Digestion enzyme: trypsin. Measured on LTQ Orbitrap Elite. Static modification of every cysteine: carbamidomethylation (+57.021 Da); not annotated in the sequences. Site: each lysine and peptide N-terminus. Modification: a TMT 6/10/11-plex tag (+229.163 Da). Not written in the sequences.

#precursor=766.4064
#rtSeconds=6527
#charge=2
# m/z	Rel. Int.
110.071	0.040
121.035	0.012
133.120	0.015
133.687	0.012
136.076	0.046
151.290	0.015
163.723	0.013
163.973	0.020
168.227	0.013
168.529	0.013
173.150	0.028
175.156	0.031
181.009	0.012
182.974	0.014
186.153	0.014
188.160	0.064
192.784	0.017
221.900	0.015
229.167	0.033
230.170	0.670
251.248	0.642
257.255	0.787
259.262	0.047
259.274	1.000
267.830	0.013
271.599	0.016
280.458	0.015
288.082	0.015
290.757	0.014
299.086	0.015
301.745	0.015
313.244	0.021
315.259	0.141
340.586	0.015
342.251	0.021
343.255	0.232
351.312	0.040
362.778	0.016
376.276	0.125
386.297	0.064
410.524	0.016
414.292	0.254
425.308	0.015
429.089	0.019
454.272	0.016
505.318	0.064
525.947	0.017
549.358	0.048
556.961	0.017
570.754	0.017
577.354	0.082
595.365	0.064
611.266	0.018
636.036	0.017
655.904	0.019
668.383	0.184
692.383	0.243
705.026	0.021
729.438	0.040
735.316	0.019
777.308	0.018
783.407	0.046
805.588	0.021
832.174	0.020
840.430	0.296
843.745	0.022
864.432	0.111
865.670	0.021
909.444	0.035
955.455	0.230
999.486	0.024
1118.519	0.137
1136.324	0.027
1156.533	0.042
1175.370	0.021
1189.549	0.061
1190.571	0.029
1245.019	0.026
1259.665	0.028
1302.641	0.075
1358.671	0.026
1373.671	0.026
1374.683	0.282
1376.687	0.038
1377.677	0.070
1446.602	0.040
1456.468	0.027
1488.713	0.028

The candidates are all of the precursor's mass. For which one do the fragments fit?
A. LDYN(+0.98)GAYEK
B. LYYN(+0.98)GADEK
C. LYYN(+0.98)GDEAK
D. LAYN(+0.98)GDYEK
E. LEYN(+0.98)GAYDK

Final answer: D, LAYN(+0.98)GDYEK.

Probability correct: 99%
Marked peaks: 376.276 -> y1; 505.318 -> y2; 668.383 -> y3; 783.407 -> y4; 840.430 -> y5; 955.455 -> y6; 1118.519 -> y7; 1189.549 -> y8; 343.255 -> b1; 414.292 -> b2; 577.354 -> b3; 692.383 -> b4; 864.432 -> b6; 1156.533 -> b8; 315.259 -> a1; 386.297 -> a2; 549.358 -> a3; 288.082 -> internal-N(+0.98)GD; 136.076 -> immonium Y; 230.170 -> cleaved tag